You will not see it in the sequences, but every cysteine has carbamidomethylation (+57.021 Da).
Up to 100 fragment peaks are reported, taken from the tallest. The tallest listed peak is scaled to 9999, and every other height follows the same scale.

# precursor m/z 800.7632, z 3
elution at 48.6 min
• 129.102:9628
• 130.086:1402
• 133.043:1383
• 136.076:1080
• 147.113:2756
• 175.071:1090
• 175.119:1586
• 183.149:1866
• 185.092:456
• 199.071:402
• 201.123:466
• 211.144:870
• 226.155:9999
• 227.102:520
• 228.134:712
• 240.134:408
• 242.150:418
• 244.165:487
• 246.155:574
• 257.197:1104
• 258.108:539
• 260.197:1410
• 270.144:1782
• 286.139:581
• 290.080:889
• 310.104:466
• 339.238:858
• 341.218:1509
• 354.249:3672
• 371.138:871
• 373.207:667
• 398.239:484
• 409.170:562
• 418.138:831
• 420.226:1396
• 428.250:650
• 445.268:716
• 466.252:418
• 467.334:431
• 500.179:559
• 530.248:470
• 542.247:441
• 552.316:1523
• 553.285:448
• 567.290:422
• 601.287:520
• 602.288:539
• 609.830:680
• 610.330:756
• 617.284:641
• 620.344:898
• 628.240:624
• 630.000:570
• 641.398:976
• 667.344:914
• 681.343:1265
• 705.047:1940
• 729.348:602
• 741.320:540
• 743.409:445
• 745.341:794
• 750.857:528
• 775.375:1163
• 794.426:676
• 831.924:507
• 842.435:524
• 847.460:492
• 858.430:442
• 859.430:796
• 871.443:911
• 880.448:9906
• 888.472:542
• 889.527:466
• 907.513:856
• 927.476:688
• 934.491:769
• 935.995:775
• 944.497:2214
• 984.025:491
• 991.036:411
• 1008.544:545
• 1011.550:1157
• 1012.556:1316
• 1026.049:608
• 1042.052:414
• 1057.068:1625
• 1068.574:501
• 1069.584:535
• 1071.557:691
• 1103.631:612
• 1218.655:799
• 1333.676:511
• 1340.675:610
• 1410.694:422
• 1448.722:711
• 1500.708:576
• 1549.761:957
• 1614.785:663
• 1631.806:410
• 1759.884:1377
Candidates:
* SSLPKKPITDDDVDRISLCLK (prob. 0.99)
Theoretical neutral mass: 2399.2730 Da; Error: -2.2 ppm; Matched intensity: 53%; Bonds covered: 17 of 20; Protein: Coatomer subunit beta (COPB1, P53618); Position in protein: 598-618; Neutral mass: 2399.268 Da; Stretches of unproven order: V13-D14, R15-I16
Fragment assignments: 147.113 -> y1 | 260.197 -> y2 | 420.226 -> y3 | 620.344 -> y5 | 889.527 -> y7 | 445.268 -> y7 2+ | 1103.631 -> y9 | 552.316 -> y9 2+ | 1218.655 -> y10 | 609.830 -> y10 2+ | 1333.676 -> y11 | 667.344 -> y11 2+ | 1448.722 -> y12 | 1549.761 -> y13 | 775.375 -> y13 2+ | 831.924 -> y14 2+ | 1759.884 -> y15 | 880.448 -> y15 2+ | 944.497 -> y16 2+ | 1008.544 -> y17 2+ | 1057.068 -> y18 2+ | 705.047 -> y18 3+ | 175.071 -> b2 | 641.398 -> b6 | 934.491 -> b17 2+ | 991.036 -> b18 2+ | 129.102 -> y1-H2O | 130.086 -> y1-NH3 | 871.443 -> y15-H2O 2+ | 935.995 -> y16-NH3 2+ | 270.144 -> b3-H2O | 339.238 -> internal LPK | 354.249 -> internal PKK | 467.334 -> internal LPKK | 542.247 -> internal PITDD | 133.043 -> C(cam) immonium | 610.330 -> y10 2+ iso1

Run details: The sample comes from Homo sapiens. Recorded for this sample: clinical group: histologically normal; time: fetal; material: ovary; extract: basic reversed-phase peptide fractionation; method: basic reversed-phase fractionation, LTQ Orbitrap Elite; fraction: 10. The digest was prepared with trypsin. The data were collected using HCD fragmentation.